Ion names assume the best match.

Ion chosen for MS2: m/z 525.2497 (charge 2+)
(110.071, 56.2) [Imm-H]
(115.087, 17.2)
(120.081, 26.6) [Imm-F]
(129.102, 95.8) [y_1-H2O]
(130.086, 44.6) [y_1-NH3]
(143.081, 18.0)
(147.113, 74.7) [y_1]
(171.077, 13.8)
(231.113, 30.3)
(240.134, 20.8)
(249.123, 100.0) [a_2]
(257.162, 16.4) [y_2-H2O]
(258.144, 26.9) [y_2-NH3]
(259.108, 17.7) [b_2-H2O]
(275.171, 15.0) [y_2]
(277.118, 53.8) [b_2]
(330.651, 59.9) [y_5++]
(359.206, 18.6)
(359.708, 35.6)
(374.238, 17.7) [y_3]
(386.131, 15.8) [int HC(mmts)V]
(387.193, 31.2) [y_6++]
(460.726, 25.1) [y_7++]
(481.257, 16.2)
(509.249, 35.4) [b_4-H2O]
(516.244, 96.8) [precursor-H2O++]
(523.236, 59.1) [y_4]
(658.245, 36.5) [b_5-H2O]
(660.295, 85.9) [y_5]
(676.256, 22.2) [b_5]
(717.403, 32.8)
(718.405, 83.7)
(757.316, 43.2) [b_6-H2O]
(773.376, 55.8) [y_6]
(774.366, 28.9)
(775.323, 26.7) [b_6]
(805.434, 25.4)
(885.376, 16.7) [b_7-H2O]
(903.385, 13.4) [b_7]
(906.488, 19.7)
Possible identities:
1. EFLHC(mmts)VQK 0.99
Modifications: methylthio (MMTS) blocking on C5 | Chemical formula: C46H72N12O12S2 | Monoisotopic mass: 1048.4834 Da | Mass error: +1.4 ppm | Neutral mass: 1048.485 Da | Stretches of unproven order: none

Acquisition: organism=Rattus norvegicus. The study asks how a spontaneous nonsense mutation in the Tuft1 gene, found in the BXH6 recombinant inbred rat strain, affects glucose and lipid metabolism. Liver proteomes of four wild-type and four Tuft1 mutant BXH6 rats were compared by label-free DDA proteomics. Recorded for this sample: strain: BXH6 recombinant inbred; material: liver; genotype: wild type. Proteolysis was carried out with trypsin. Data were collected with HCD fragmentation on Orbitrap Exploris 480.